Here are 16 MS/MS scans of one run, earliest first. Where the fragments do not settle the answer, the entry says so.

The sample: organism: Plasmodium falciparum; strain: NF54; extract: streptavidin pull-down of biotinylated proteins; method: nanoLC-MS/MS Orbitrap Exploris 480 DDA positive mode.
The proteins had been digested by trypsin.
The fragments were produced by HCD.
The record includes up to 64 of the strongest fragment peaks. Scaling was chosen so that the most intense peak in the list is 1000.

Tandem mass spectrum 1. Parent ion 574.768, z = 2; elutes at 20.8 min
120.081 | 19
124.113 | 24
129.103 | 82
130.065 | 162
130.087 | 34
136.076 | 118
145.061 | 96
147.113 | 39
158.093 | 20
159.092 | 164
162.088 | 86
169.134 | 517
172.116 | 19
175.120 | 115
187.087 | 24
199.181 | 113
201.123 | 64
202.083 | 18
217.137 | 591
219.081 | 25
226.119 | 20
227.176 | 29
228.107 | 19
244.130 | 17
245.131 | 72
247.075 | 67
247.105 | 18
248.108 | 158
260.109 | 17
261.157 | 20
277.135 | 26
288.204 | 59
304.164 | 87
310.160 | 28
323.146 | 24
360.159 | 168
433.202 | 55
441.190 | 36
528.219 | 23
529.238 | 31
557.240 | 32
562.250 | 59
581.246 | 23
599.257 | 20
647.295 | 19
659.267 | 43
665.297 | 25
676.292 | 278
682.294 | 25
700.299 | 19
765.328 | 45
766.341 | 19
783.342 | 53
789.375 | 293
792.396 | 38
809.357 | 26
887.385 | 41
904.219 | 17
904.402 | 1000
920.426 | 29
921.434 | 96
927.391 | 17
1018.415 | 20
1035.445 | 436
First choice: IMDINEEER - almost certain
Share of listed intensity explained: 56%
Neutral mass: 1147.521 Da
Peak labels: 175.12: y1+ | 304.16: y2+ | 433.20: y3+ | 562.25: y4+ | 676.29: y5+ | 789.38: y6+ | 904.40: y7+ | 1035.45: y8+ | 245.13: b2+ | 360.16: b3+ | 158.09: y1-NH3+ | 659.27: y5-NH3+ | 1018.42: y8-NH3+ | 217.14: a2+ | 219.08: MD-CO internal | 247.08: MD internal

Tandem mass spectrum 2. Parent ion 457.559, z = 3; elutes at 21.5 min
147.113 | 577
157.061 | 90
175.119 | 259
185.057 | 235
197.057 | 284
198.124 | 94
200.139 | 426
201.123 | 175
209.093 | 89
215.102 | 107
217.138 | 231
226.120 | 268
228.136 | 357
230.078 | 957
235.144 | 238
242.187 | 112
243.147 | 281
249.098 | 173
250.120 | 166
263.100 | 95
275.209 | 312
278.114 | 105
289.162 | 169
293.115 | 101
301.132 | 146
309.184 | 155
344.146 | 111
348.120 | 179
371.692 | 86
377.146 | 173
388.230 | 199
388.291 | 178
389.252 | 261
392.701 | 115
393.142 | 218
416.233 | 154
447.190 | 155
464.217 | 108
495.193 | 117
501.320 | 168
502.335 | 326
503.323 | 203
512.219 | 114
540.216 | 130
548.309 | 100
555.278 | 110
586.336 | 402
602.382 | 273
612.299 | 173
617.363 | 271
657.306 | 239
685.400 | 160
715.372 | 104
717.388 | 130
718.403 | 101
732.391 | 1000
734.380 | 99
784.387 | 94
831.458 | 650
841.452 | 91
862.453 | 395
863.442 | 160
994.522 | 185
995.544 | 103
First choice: FNN[Deamidated]YVDDINKK - about even; else FN[Deamidated]NYVDDINKK - about even
Neutral mass: 1369.655 Da
Peak labels under the best match: 147.11: y1+ | 275.21: y2+ | 389.25: y3+ | 502.34: y4+ | 617.36: y5+ | 309.18: y5++ | 732.39: y6+ | 831.46: y7+ | 416.23: y7++ | 994.52: y8+ | 555.28: y9++ | 612.30: y10++ | 377.15: b3+ | 344.15: DDI internal | 393.14: NN[Deamidated]Y internal

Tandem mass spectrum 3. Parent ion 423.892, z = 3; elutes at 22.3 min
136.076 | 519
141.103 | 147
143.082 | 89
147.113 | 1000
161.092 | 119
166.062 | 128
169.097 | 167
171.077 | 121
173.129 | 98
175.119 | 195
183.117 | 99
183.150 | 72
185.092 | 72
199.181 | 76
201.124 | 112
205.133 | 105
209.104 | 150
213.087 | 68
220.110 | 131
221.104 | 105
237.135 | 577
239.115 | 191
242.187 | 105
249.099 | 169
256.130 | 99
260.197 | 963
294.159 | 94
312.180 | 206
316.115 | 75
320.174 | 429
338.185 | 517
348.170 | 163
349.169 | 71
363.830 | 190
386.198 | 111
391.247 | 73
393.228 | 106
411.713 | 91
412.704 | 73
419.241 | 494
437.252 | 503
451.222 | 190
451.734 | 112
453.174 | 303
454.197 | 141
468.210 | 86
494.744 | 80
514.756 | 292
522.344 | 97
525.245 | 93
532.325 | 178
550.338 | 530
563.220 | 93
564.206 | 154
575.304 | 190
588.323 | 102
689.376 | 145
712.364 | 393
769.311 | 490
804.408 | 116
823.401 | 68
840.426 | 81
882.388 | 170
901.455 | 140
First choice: LPASPDTYIHR - highly likely
Share of listed intensity explained: 14%
Neutral mass: 1268.654 Da
Peak labels: 175.12: y1+ | 312.18: y2+ | 588.32: y4+ | 689.38: y5+ | 804.41: y6+ | 901.46: y7+ | 451.22: y7++ | 494.74: y8++ | 386.20: y10+++ | 183.15: a2+ | 136.08: imm(Y)

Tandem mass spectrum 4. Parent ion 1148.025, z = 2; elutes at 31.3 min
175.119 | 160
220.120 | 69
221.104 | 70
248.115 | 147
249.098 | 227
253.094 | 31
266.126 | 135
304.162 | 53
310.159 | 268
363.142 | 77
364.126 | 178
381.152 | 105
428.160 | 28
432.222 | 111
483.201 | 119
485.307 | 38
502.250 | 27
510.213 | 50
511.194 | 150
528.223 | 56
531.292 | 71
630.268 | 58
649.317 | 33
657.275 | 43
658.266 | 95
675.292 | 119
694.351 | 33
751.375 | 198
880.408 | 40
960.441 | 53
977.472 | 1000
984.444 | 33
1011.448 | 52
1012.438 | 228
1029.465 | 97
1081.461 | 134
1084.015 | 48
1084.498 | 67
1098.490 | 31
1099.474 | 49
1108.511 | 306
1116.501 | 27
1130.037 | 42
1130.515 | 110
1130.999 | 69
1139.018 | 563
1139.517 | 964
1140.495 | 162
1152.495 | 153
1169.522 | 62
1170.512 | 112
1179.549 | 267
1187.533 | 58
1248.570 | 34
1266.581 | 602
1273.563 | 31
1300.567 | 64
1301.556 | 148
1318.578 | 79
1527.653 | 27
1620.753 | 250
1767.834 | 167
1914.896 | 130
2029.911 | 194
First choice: QHDFFK[Biotin]SAMPEGYVQER - highly likely
Share of listed intensity explained: 83%
Neutral mass: 2294.035 Da
Peak labels: 175.12: y1+ | 304.16: y2+ | 432.22: y3+ | 531.29: y4+ | 694.35: y5+ | 751.38: y6+ | 977.47: y8+ | 1108.51: y9+ | 1179.55: y10+ | 1266.58: y11+ | 1620.75: y12+ | 1767.83: y13+ | 1914.90: y14+ | 2029.91: y15+ | 266.13: b2+ | 381.15: b3+ | 528.22: b4+ | 675.29: b5+ | 1029.47: b6+ | 1116.50: b7+ | 1187.53: b8+ | 1318.58: b9+ | 960.44: y8-NH3+ | 1248.57: y11-H2O+ | 248.12: b2-H2O+ | 249.10: b2-NH3+ | 363.14: b3-H2O+ | 364.13: b3-NH3+ | 510.21: b4-H2O+ | 511.19: b4-NH3+ | 657.28: b5-H2O+ | 658.27: b5-NH3+ | 1011.45: b6-H2O+ | 1012.44: b6-NH3+ | 1098.49: b7-H2O+ | 1099.47: b7-NH3+ | 1169.52: b8-H2O+ | 1170.51: b8-NH3+ | 1300.57: b9-H2O+ | 1301.56: b9-NH3+ | 1527.65: b11-NH3+ | 1139.02: prec-H2O++ | 1139.52: prec-NH3++ | 253.09: HD internal | 502.25: FK[Biotin] internal | 649.32: FFK[Biotin] internal

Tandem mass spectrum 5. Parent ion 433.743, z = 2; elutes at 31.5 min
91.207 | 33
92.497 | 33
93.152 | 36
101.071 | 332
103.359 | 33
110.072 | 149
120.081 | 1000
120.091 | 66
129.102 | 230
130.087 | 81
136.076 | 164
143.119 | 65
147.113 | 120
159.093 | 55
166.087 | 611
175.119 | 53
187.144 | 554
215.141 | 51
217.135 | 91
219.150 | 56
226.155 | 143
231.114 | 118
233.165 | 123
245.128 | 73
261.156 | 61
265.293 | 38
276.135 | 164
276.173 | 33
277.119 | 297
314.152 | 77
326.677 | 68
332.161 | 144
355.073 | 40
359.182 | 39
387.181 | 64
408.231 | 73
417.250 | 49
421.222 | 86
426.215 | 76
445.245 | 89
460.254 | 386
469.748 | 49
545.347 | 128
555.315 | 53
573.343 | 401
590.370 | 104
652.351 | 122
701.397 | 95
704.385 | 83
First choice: KPSFIQF - highly likely
Share of listed intensity explained: 55%
Neutral mass: 865.471 Da
Peak labels: 166.09: y1+ | 226.16: b2+ | 460.25: b4+ | 573.34: b5+ | 701.40: b6+ | 276.14: y2-H2O+ | 277.12: y2-NH3+ | 545.35: a5+ | 314.15: PSF-H2O internal | 332.16: PSF internal | 445.25: PSFI internal | 101.07: imm(Q) | 120.08: imm(F)

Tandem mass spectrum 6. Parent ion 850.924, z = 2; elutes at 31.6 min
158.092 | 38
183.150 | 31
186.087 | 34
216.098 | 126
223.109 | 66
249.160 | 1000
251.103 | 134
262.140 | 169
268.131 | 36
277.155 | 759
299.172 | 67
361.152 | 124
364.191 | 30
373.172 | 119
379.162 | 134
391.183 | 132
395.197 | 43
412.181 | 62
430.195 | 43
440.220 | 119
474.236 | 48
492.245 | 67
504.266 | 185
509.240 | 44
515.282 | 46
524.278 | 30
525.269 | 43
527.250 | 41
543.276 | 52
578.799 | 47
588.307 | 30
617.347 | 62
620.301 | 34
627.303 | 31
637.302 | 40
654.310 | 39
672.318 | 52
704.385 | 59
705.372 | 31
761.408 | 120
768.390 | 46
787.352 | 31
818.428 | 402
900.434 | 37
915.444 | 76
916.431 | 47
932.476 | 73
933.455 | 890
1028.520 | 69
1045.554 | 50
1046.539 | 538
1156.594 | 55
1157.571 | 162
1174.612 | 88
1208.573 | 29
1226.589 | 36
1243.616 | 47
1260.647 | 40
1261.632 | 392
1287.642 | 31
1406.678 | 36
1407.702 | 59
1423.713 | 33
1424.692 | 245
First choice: YLYSQLN[Deamidated]GGSLLEDK - almost certain
Share of listed intensity explained: 83%
Neutral mass: 1699.833 Da
Peak labels: 262.14: y2+ | 391.18: y3+ | 504.27: y4+ | 617.35: y5+ | 704.39: y6+ | 761.41: y7+ | 818.43: y8+ | 933.46: y9+ | 1046.54: y10+ | 1261.63: y12+ | 1424.69: y13+ | 277.16: b2+ | 440.22: b3+ | 527.25: b4+ | 768.39: b6+ | 373.17: y3-H2O+ | 915.44: y9-H2O+ | 916.43: y9-NH3+ | 1028.52: y10-H2O+ | 1156.59: y11-H2O+ | 1157.57: y11-NH3+ | 578.80: y11-H2O++ | 1243.62: y12-H2O+ | 1406.68: y13-H2O+ | 509.24: b4-H2O+ | 637.30: b5-H2O+ | 249.16: a2+ | 216.10: SQ internal | 223.11: YS-CO internal | 251.10: YS internal | 361.15: YSQ-H2O internal | 379.16: YSQ internal | 492.25: LYSQ internal

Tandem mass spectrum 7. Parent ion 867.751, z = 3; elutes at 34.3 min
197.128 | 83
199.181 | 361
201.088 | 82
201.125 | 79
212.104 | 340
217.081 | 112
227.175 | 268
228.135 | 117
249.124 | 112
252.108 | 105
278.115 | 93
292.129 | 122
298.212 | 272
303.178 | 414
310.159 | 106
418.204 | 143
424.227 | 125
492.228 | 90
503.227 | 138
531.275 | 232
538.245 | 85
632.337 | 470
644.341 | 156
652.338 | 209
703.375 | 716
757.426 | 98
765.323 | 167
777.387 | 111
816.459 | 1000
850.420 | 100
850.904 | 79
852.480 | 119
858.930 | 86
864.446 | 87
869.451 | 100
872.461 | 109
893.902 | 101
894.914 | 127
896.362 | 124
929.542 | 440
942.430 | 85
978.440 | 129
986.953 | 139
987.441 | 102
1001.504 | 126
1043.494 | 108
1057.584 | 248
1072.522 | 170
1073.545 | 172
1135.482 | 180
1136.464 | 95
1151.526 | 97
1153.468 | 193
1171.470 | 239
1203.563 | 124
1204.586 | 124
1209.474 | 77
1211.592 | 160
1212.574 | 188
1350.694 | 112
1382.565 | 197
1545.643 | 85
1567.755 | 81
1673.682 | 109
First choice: VHQVGQGAYGDVWMAEDIINNQR at M+1 - highly likely
Share of listed intensity explained: 13%
Neutral mass: 2600.231 Da (M+1 peak)
Peak labels: 303.18: y2+ | 644.34: y5+ | 757.43: y6+ | 872.46: y7+ | 1001.50: y8+ | 1072.52: y9+ | 1203.56: y10+ | 777.39: b8+ | 1211.59: b12+

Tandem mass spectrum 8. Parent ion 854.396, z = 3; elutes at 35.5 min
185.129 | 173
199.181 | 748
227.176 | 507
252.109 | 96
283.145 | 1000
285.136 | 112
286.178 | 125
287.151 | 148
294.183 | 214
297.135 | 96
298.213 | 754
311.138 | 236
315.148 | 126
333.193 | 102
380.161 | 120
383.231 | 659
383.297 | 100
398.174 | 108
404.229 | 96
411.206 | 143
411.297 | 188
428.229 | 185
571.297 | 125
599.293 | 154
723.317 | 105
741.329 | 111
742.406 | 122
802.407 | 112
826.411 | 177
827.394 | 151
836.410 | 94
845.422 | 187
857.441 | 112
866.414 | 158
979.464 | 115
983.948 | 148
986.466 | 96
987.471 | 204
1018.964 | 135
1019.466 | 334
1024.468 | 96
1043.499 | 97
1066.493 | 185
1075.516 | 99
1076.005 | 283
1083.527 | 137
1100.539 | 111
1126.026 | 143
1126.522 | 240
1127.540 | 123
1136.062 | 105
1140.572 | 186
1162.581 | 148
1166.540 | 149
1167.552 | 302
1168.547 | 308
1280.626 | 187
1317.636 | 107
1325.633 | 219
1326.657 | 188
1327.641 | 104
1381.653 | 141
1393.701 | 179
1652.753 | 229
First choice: FYSVQFHPEGNN[Deamidated]GPEDTSFLFK - more likely than not; else FYSVQFHPEGN[Deamidated]NGPEDTSFLFK - less likely
Neutral mass: 2560.166 Da
Peak labels under the best match: 294.18: y2+ | 742.41: y6+ | 857.44: y7+ | 986.47: y8+ | 1083.53: y9+ | 1140.57: y10+ | 1652.75: y15+ | 1126.03: y20++ | 311.14: b2+ | 398.17: b3+ | 1066.49: y9-NH3+ | 1024.47: y18-NH3++ | 380.16: b3-H2O+ | 283.15: a2+ | 1126.52: y20++ isotope

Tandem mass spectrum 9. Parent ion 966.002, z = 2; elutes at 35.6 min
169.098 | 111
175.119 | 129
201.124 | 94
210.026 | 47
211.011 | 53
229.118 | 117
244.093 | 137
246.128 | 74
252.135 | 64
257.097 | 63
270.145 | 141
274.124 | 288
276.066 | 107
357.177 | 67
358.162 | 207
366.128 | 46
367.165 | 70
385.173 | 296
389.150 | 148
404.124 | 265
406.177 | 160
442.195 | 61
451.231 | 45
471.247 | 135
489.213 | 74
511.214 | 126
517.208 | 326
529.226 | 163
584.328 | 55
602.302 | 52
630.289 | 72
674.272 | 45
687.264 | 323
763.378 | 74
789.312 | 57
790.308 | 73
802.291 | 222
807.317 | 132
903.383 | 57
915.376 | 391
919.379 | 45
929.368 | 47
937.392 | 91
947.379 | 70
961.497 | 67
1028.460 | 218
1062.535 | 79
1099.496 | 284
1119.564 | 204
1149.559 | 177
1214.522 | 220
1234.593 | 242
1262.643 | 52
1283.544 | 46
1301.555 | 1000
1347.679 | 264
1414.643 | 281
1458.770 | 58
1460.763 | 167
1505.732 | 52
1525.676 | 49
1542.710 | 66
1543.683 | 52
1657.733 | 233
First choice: VEEIIIDGTGK[Biotin]VFER - highly likely
Share of listed intensity explained: 20%
Neutral mass: 1929.989 Da
Peak labels: 175.12: y1+ | 451.23: y3+ | 961.50: y6+ | 1062.54: y7+ | 1119.56: y8+ | 1234.59: y9+ | 1347.68: y10+ | 1460.76: y11+ | 229.12: b2+ | 358.16: b3+ | 471.25: b4+ | 584.33: b5+ | 201.12: a2+

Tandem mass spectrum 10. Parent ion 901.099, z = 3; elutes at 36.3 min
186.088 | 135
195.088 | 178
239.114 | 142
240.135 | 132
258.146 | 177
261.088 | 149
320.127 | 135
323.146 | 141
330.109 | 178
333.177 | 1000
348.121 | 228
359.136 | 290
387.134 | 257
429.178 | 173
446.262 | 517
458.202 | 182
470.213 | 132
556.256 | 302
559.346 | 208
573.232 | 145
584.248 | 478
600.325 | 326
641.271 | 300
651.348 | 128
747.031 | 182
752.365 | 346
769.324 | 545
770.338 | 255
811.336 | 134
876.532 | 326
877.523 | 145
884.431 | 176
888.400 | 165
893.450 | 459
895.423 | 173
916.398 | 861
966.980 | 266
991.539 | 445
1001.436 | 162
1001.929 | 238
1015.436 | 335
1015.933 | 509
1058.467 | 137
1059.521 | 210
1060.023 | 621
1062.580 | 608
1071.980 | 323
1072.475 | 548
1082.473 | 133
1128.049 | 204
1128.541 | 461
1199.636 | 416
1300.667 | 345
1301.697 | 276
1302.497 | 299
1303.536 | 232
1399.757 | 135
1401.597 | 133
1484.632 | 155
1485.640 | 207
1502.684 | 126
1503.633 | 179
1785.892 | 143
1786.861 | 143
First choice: YD[Dehydrated]SVHGQFPC[Carbamidomethyl]EVTHADGFLLIGEK - highly likely
Share of listed intensity explained: 74%
Neutral mass: 2700.275 Da
Peak labels: 333.18: y3+ | 446.26: y4+ | 559.35: y5+ | 876.53: y8+ | 991.54: y9+ | 1062.58: y10+ | 1199.64: y11+ | 600.33: y11++ | 1399.76: y13+ | 1785.89: y16+ | 893.45: y16++ | 966.98: y17++ | 1059.52: y19++ | 1128.05: y20++ | 261.09: b2+ | 348.12: b3+ | 584.25: b5+ | 641.27: b6+ | 769.32: b7+ | 916.40: b8+ | 1401.60: b12+ | 1015.44: b18++ | 1071.98: b19++ | 258.15: y2-H2O+ | 884.43: y16-H2O++ | 330.11: b3-H2O+ | 429.18: b4-H2O+ | 1484.63: b13-H2O+ | 1485.64: b13-NH3+ | 811.34: b14-H2O++ | 320.13: a3+ | 556.26: a5+ | 888.40: a8+ | 895.42: prec-NH3+++ | 186.09: GQ internal | 195.09: HG internal | 239.11: TH internal | 323.15: HGQ internal | 387.13: PC[Carbamidomethyl]E internal | 470.21: HGQF internal | 1015.93: b18++ isotope | 1072.48: b19++ isotope | 1128.54: y20++ isotope

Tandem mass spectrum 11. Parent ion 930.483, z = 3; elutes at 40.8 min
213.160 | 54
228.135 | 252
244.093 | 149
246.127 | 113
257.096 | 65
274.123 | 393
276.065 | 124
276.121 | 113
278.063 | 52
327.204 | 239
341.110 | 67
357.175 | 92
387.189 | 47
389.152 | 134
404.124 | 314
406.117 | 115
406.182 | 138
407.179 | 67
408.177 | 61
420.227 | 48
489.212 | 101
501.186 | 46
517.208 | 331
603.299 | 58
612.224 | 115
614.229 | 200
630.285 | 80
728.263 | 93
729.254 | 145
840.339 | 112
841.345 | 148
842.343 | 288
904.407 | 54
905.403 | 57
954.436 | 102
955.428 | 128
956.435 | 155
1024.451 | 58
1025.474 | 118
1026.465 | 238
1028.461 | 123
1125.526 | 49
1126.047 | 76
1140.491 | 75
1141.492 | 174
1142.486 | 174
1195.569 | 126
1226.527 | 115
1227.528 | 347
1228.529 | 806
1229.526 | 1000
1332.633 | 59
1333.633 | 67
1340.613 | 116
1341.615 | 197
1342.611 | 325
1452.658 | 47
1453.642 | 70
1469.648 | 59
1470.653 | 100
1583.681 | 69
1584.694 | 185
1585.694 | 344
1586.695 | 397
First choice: LNVLVGYVEQVEIHPDADTLYC[Carbamidomethyl]LK at M+1 - highly likely
Share of listed intensity explained: 8%
Neutral mass: 2788.427 Da (M+1 peak)
Peak labels: 420.23: y3+ | 1195.57: y10+ | 1332.63: y11+ | 228.14: b2+ | 327.20: b3+ | 1333.63: y11+ isotope

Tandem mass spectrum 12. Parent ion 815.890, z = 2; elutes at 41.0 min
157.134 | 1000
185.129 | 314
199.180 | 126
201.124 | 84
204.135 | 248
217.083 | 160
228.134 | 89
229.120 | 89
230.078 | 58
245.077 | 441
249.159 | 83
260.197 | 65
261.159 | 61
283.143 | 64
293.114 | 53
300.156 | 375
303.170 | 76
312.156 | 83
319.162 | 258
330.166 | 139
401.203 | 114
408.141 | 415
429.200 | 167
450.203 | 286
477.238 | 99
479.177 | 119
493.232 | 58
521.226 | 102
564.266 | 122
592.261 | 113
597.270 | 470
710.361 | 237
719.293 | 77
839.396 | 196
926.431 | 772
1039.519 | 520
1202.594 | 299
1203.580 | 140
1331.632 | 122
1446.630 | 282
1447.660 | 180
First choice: AIDEYISEIFMN[Deamidated]GK - almost certain
Share of listed intensity explained: 88%
Neutral mass: 1629.765 Da
Peak labels: 204.14: y2+ | 319.16: y3+ | 450.20: y4+ | 597.27: y5+ | 710.36: y6+ | 839.40: y7+ | 926.43: y8+ | 1039.52: y9+ | 1202.59: y10+ | 1331.63: y11+ | 1446.63: y12+ | 185.13: b2+ | 300.16: b3+ | 429.20: b4+ | 592.26: b5+ | 157.13: a2+ | 401.20: a4+ | 564.27: a5+ | 201.12: IS internal | 217.08: SE internal | 229.12: ID internal | 245.08: DE internal | 261.16: IF internal | 293.11: EY internal | 312.16: ISE-H2O internal | 330.17: ISE internal | 408.14: DEY internal | 477.24: SEIF internal | 493.23: EYIS internal | 521.23: IDEY internal

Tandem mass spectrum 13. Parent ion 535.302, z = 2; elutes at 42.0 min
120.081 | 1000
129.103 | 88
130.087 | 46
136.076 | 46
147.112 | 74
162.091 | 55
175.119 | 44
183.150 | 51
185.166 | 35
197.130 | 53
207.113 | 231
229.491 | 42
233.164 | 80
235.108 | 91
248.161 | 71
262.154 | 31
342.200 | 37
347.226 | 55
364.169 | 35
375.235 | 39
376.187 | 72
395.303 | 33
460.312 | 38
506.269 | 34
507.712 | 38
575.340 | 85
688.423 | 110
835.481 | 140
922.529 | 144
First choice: FSFLDLVTK - almost certain
Share of listed intensity explained: 80%
Neutral mass: 1068.589 Da
Peak labels: 147.11: y1+ | 248.16: y2+ | 347.23: y3+ | 460.31: y4+ | 575.34: y5+ | 688.42: y6+ | 835.48: y7+ | 922.53: y8+ | 235.11: b2+ | 129.10: y1-H2O+ | 130.09: y1-NH3+ | 364.17: b3-H2O+ | 207.11: a2+ | 342.20: LDL internal | 376.19: FLD internal | 120.08: imm(F)

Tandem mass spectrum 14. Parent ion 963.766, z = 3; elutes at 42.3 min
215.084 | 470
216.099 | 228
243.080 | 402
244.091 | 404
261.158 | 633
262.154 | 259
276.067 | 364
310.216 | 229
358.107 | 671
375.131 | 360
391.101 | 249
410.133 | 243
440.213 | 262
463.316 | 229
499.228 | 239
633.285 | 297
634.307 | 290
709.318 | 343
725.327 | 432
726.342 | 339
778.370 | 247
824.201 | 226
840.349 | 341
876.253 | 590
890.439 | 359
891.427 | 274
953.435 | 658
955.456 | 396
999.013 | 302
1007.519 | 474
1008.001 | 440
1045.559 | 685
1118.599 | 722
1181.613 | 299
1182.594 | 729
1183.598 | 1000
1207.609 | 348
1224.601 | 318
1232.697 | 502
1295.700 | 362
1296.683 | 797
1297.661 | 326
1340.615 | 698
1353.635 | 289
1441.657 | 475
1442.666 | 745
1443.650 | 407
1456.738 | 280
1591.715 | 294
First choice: C[Pyro-carbamidomethyl]VDC[Carbamidomethyl]DNEPVLLHTEATVIDWYDNK - about even
Neutral mass: 2888.276 Da
Peak labels: 261.16: y2+ | 725.33: y5+ | 840.35: y6+ | 953.44: y7+ | 1224.60: y10+ | 1353.64: y11+ | 1007.52: y17++ | 243.08: b2+ | 358.11: b3+ | 876.25: b7+ | 999.01: y17-NH3++ | 215.08: a2+ | 375.13: VDC[Carbamidomethyl] internal | 440.21: NEPV internal

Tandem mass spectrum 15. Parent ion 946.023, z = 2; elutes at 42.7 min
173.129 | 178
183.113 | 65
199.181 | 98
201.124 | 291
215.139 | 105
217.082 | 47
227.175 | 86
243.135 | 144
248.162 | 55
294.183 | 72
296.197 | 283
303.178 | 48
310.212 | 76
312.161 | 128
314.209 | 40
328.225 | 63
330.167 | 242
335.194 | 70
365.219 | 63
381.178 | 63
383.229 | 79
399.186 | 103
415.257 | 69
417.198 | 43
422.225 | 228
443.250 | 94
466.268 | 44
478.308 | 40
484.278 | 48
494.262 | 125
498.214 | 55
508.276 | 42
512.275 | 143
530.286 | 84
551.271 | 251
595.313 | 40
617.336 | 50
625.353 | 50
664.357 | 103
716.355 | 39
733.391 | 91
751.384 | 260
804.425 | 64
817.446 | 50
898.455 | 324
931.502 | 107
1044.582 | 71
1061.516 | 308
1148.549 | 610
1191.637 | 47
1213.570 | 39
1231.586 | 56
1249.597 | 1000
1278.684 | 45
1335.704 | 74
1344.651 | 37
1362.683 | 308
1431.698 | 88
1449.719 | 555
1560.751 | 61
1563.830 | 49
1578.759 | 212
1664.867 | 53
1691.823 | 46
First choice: LITLN[Deamidated]GSFINSLSNIAGR - highly likely
Share of listed intensity explained: 11%
Neutral mass: 1890.031 Da
Peak labels: 303.18: y3+ | 617.34: y6+ | 817.45: y8+ | 931.50: y9+ | 1044.58: y10+ | 1191.64: y11+ | 1278.68: y12+ | 1335.70: y13+ | 1563.83: y15+ | 1664.87: y16+ | 227.18: b2+ | 328.23: b3+ | 310.21: b3-H2O+ | 199.18: a2+

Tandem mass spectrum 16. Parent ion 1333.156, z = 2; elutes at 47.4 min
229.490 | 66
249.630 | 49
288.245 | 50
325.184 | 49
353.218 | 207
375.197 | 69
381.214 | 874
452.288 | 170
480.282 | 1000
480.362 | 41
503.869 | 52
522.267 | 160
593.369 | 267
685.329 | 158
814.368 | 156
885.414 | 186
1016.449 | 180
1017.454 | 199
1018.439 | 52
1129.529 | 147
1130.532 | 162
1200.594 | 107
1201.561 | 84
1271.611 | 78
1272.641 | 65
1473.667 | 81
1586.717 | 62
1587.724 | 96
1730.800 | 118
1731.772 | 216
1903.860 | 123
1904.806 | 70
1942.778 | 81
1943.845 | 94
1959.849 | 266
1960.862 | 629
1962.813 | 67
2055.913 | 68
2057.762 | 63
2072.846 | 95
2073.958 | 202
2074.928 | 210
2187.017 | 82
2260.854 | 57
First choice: LN[Ammonia-loss]GLVIIGGDGSNSNAALMAEYFAER - more likely than not
Neutral mass: 2664.297 Da
Peak labels: 375.20: y3+ | 522.27: y4+ | 685.33: y5+ | 814.37: y6+ | 885.41: y7+ | 1016.45: y8+ | 1129.53: y9+ | 1200.59: y10+ | 1271.61: y11+ | 1586.72: y14+ | 1730.80: y16+ | 1959.85: y19+ | 381.21: b4+ | 480.28: b5+ | 593.37: b6+ | 2055.91: y20-NH3+ | 353.22: a4+ | 452.29: a5+ | 1017.45: y8+ isotope | 1130.53: y9+ isotope | 1587.72: y14+ isotope